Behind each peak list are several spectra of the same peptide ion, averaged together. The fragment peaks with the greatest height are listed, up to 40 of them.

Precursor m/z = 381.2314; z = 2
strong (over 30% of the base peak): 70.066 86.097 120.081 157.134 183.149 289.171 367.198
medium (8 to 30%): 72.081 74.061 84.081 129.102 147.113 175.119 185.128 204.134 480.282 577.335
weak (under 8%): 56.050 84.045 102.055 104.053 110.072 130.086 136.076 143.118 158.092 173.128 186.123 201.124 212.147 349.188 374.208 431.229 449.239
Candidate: ALPIYGK
P(correct): 0.99
Not ruled out: n/a
Modified residues: none
Theoretical neutral mass: 760.4483 Da
Backbone bonds with an ion: 5 of 6
Protein: dTDP-glucose 4,6-dehydratase 1 (rfbB, P37759)
Marked peaks:
70.066 immonium P
84.081 immonium K-NH3
86.097 immonium L/I
129.102 y1-H2O
130.086 y1-NH3
136.076 immonium Y
147.113 y1
157.134 a2
185.128 b2
186.123 y2-H2O
204.134 y2
289.171 y5²⁺
349.188 y3-H2O
367.198 y3
374.208 int PIY
431.229 int PIYG
480.282 y4
577.335 y5

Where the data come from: Sampled organism(s): Escherichia coli. Fragmentation | HCD.